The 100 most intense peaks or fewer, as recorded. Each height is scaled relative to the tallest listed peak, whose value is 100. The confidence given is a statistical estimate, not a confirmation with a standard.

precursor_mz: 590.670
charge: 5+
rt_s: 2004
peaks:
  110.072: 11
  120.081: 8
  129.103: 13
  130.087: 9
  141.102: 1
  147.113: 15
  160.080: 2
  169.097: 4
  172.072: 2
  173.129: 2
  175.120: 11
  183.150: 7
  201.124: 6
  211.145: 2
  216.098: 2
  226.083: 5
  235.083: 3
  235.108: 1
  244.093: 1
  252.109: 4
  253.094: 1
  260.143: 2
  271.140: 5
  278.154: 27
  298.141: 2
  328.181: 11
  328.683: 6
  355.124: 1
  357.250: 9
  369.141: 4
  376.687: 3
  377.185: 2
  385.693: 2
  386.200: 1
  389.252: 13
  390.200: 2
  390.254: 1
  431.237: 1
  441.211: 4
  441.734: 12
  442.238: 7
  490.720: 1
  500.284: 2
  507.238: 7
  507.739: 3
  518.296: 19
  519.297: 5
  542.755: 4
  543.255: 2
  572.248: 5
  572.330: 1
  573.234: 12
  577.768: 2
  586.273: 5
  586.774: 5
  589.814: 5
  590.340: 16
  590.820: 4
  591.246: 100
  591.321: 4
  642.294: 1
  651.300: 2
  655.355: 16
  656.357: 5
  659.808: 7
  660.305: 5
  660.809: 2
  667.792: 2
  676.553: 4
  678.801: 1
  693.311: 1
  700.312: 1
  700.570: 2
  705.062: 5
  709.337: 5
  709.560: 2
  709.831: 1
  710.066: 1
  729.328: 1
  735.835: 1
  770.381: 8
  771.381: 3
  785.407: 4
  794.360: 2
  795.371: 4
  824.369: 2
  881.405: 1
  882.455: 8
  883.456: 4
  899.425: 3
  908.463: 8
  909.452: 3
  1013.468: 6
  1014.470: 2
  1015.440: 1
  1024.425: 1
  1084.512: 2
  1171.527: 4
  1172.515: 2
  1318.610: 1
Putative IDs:
1. IDDGDKTKM(ox)TNHC(cam)VFSANEDHETIR: 0.99
Modified residues: oxidation on M9 and carbamidomethylation on C13
Molecular formula: C120H189N37O46S2
Calculated mass: 2948.3029 Da
Taxon: Homo sapiens
Precursor neutral mass: 2948.314 Da
Order taken from the database: I1-C13, T23-I24
Assignments: 518.296 -> y4, 655.355 -> y5, 389.252 -> y3, 110.072 -> imm(H), 328.181 -> y5^2, 175.120 -> y1, 770.381 -> y6, 120.081 -> imm(F), 659.808 -> y11^2, 507.238 -> y8^2, 1013.468 -> y8, 328.683 -> y5^2 isotope, 201.124 -> a2, 586.273 -> y10^2, 656.357 -> y5 isotope, 660.305 -> y11^2 isotope, 709.337 -> y12^2, 586.774 -> y10^2 isotope, 226.083 -> NE-H2O internal, 519.297 -> y4 isotope, 1171.527 -> y10, 542.755 -> y9^2, 252.109 -> NH internal, 441.211 -> y7-H2O^2, 376.687 -> y6-H2O^2, 771.381 -> y6 isotope, 507.739 -> y8^2 isotope, 899.425 -> y7, 216.098 -> TN internal, 1084.512 -> y9, 543.255 -> y9^2 isotope, 500.284 -> y4-H2O, 651.300 -> y11-NH3^2, 660.809 -> y11^2 2nd isotope, 1014.470 -> y8 isotope, 377.185 -> TKM(ox) internal, 385.693 -> y6^2, 881.405 -> y7-H2O, 235.108 -> FS internal, 390.254 -> y3 isotope, 253.094 -> DH internal, 244.093 -> NE internal, 1318.610 -> y11

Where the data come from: Taxon: Homo sapiens. Digestion was done with trypsin. Fragmentation type: HCD.